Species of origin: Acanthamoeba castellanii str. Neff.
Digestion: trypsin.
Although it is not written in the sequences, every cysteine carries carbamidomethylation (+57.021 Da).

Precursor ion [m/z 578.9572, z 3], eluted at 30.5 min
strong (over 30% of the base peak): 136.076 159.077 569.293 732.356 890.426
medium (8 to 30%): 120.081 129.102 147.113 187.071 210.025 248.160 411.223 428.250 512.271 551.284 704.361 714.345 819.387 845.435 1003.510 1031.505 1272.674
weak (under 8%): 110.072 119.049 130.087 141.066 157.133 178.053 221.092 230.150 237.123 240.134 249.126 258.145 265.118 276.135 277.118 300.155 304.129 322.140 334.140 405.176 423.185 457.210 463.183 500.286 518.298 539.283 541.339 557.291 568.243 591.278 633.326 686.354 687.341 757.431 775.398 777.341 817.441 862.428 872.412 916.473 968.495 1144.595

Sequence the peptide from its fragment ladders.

The precursor, m/z 578.9572 with charge state 3+, has neutral mass 1733.850 Da.

Beginning at water plus a proton (19.018), read the y ions from the C-terminus:
y1 147.113: +128.095 = K
y2 248.160: +101.047 = T
y3 411.223: +163.063 = Y
y4 512.271: +101.048 = T
y5 569.293: +57.022 = G
y6 732.356: +163.063 = Y
y7 845.435: +113.079 = L/I
y8 916.473: +71.038 = A
y9 1031.505: +115.032 = D
y10 1144.595: +113.090 = L/I
y11 1272.674: +128.079 = K
Last y ion to whole peptide (MH+): 462.18 = an unread stretch

b series (read from the N-terminus; start 1.007, a proton):
b 187.071: +186.064 = a gap that may be W, or A + D, or E + G (this step gives no order)
b 334.140: +147.069 = F
b 463.183: +129.043 = E
b 591.278: +128.095 = K
b 704.361: +113.083 = L/I
b 819.387: +115.026 = D
b 890.426: +71.039 = A
b 1003.510: +113.084 = L/I

What the steps support is <186.064>FEKLDALYGTYTK; they leave the rest open. Leu and Ile weigh the same, so both are written L.

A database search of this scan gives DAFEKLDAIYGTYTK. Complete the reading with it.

Gap 186.064 -> DA (186.064)
Whole peptide: calculated 1733.851 Da, measured 1733.850.

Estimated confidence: 0.99
Assigned peaks:
147.11: y1+
248.16: y2+
411.22: y3+
512.27: y4+
569.29: y5+
732.36: y6+
845.44: y7+
916.47: y8+
1031.51: y9+
1144.60: y10+
1272.67: y11+
187.07: b2+
334.14: b3+
463.18: b4+
591.28: b5+
704.36: b6+
819.39: b7+
890.43: b8+
1003.51: b9+
129.10: y1-H2O+
130.09: y1-NH3+
230.15: y2-H2O+
551.28: y5-H2O+
714.35: y6-H2O+
686.35: b6-H2O+
687.34: b6-NH3+
872.41: b8-H2O+
159.08: a2+
862.43: a8+
221.09: internal YG
237.12: internal TY-CO
240.13: internal EK-H2O
249.13: internal FE-CO
258.15: internal EK
265.12: internal TY
277.12: internal FE
300.16: internal LDA
304.13: internal YGT-H2O
322.14: internal YGT
423.19: internal GTYT
428.25: internal KLDA
518.30: internal FEKL
120.08: immonium F
136.08: immonium Y